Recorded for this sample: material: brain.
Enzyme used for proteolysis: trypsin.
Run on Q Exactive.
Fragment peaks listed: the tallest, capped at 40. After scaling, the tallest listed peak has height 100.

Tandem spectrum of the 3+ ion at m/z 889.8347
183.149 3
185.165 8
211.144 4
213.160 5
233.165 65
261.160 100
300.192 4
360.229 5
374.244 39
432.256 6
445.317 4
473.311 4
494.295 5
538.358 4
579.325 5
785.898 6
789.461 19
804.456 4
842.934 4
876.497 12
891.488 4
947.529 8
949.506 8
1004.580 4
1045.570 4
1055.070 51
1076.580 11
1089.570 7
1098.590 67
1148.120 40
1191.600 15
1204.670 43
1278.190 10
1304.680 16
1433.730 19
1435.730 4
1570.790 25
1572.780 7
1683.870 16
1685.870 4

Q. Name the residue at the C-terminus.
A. R, arginine.

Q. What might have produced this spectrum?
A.
- IFLVSPITILHEIDEASPLFGISR: 90%

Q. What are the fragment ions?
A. 261.160: b2, 233.165: a2, 374.244: b3, 1570.790: y14, 789.461: y7, 1433.730: y13, 1304.680: y12, 1683.870: y15, 1191.600: y11, 876.497: y8, 1076.580: y10, 185.165: LV-28 internal, 947.529: y9, 949.506: y17^2+, 1089.570: y20-17^2+, 432.256: y4, 785.898: y14^2+, 213.160: LV internal, 360.229: FLV internal, 579.325: y5, 211.144: PI internal, 300.192: LVS internal, 445.317: a4, 473.311: b4, 538.358: PITIL internal, 1045.570: y19-18^2+, 183.149: PI-28 internal

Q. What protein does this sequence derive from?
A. ATP-sensitive inward rectifier potassium channel 12 (Kcnj12, P52187), residues 262 to 285.

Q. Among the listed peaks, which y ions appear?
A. y4, y5, y7, y8, y9, y10, y11, y12, y13, y14, y15 and y17.

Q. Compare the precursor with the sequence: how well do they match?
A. Calculated m/z: 889.8301; error: +5.2 ppm.